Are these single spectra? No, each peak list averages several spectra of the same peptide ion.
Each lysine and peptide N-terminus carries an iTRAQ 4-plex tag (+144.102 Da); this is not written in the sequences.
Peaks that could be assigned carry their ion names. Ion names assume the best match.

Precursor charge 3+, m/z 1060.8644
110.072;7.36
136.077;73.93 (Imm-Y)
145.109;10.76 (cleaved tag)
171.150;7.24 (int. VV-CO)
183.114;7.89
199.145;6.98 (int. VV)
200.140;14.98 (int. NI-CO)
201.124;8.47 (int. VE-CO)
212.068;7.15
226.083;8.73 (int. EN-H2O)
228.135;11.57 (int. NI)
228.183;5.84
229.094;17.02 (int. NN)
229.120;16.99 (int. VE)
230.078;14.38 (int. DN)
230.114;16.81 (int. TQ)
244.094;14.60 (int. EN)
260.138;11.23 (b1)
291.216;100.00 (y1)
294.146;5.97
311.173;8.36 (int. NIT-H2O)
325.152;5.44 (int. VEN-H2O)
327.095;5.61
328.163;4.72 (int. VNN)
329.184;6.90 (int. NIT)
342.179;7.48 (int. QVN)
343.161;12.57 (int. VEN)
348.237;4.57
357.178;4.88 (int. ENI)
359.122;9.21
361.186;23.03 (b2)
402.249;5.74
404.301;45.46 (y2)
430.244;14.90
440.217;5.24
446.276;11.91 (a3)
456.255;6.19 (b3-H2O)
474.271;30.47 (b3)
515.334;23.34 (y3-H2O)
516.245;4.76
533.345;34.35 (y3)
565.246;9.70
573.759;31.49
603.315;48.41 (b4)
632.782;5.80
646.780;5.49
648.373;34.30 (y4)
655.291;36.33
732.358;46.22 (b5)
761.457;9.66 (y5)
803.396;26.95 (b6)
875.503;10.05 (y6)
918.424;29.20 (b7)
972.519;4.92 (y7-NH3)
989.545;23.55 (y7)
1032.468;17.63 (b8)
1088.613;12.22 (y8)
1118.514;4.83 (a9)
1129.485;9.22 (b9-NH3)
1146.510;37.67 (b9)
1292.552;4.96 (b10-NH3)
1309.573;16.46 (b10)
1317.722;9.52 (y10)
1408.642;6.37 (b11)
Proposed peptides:
1. DTIEEADNNYVVENITQVNNIDEIK [secure, 99%]
Mods: only the fixed ones
Chemical formula: C130[13C]6H218N34[15N]2O51
Calculated monoisotopic mass: 3179.5714 Da
Cleavages seen: 20 of 24
Order not fixed by the main ion series: V12-I15, T16-Q17

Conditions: Species: Plasmodium falciparum. Method used for fragmentation: HCD.